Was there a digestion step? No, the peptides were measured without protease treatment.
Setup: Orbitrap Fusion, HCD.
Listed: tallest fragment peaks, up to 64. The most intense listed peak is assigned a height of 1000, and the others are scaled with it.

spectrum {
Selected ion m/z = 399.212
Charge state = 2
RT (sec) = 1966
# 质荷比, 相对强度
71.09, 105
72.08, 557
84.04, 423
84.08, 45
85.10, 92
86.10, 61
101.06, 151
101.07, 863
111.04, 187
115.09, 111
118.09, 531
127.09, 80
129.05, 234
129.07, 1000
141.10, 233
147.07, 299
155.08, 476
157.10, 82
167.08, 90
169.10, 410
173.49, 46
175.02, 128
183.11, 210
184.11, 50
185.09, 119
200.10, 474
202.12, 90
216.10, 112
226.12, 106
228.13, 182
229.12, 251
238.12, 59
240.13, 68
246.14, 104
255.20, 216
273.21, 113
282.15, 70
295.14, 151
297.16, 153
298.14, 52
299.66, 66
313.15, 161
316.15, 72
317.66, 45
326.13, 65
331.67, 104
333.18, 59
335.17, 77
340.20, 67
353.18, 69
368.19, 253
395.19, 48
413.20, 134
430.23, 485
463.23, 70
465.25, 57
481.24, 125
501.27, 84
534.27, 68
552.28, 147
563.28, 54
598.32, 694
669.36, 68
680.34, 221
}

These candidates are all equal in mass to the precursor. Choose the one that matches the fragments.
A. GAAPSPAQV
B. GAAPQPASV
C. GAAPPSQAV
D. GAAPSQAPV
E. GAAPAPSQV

Candidate E. In terms of matched b and y ions, the counts are 11 for A, 8 for B, 9 for C, 8 for D and 14 for E.

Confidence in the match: 0.99
Peak annotations: [(118.09, "y1"), (246.14, "y2"), (333.18, "y3"), (430.23, "y4"), (501.27, "y5"), (598.32, "y6"), (669.36, "y7"), (129.07, "b2"), (200.10, "b3"), (297.16, "b4"), (368.19, "b5"), (465.25, "b6"), (552.28, "b7"), (680.34, "b8"), (228.13, "y2-H2O"), (229.12, "y2-NH3"), (316.15, "y3-NH3"), (413.20, "y4-NH3"), (534.27, "b7-H2O"), (101.07, "a2"), (340.20, "a5"), (141.10, "int(AP-CO)"), (157.10, "int(PS-CO)"), (167.08, "int(PS-H2O)"), (169.10, "int(AP)"), (185.09, "int(PS)"), (216.10, "int(SQ)"), (240.13, "int(AAP)"), (295.14, "int(PSQ-H2O)"), (313.15, "int(PSQ)"), (353.18, "int(PAPS)"), (481.24, "int(PAPSQ)"), (72.08, "Imm-V"), (84.04, "Imm-Q-NH3")]